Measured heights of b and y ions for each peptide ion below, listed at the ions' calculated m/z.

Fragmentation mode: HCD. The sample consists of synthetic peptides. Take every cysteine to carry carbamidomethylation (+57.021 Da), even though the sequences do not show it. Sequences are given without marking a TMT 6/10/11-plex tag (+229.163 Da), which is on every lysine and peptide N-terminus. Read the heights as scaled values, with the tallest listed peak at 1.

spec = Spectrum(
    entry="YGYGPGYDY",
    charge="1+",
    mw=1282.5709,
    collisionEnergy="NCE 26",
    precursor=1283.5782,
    peak_mz=[393.234,450.255,613.318,614.246,670.340,671.267,767.393,824.414,834.330,891.352,987.477,1102.504],
    I=[0.19,0.19,0.55,0.14,0.53,0.13,0.02,0.13,0.05,0.08,0.31,1.00],
    ann=["b1","b2","b3","y5","b4","y6","b5","b6","y7","y8","b7","b8"]
)

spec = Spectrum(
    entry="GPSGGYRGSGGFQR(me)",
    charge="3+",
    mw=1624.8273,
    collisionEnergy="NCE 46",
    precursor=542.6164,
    peak_mz=[189.135,287.192,317.193,384.244,439.733,452.746,464.262,471.276,481.256,521.283,528.298,553.283,578.305,581.794,585.319,621.802,655.328,665.337,670.329,719.357,722.358,748.383],
    I=[1.00,0.46,0.11,0.02,0.02,0.05,0.04,0.22,0.02,0.09,0.41,0.05,0.25,0.27,1.00,0.05,0.04,0.17,0.05,0.04,0.54,0.18],
    ann=["y1","b1","y2","b2","y8++","b7++","y3","b3","b8++","y4","b4","b10++","y5","b11++","b5","y12++","b12++","y6","y13++","b13++","y7","b6"]
)

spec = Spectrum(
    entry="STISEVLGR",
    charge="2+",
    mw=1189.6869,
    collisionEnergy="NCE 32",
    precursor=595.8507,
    peak_mz=[175.119,232.140,317.202,345.224,418.250,444.293,531.334,573.336,618.366,660.367,747.409,773.452,846.477,874.499,959.561,1016.583],
    I=[0.60,0.14,0.31,0.11,0.25,0.62,0.30,0.13,0.21,0.25,1.00,0.16,0.73,0.26,0.30,0.25],
    ann=["y1","y2","b1","y3","b2","y4","b3","y5","b4","y6","b5","y7","b6","y8","b7","b8"]
)

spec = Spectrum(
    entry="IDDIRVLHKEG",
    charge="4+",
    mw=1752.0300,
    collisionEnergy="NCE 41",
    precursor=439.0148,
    peak_mz=[343.254,350.203,394.250,406.745,421.750,456.279,458.281,471.285,516.992,527.827,534.330,562.340,573.308,590.872,596.356,686.392,699.399,705.899],
    I=[0.11,0.08,0.16,0.01,0.65,0.01,0.32,0.31,0.01,0.39,0.03,0.30,1.00,0.03,0.02,0.03,0.03,0.02],
    ann=["b1","y4++","y8+++","y5++","b5++","y6++","b2","b6++","b9+++","b7++","y7++","y3","b3","y8++","b8++","b4","y4","y10++"]
)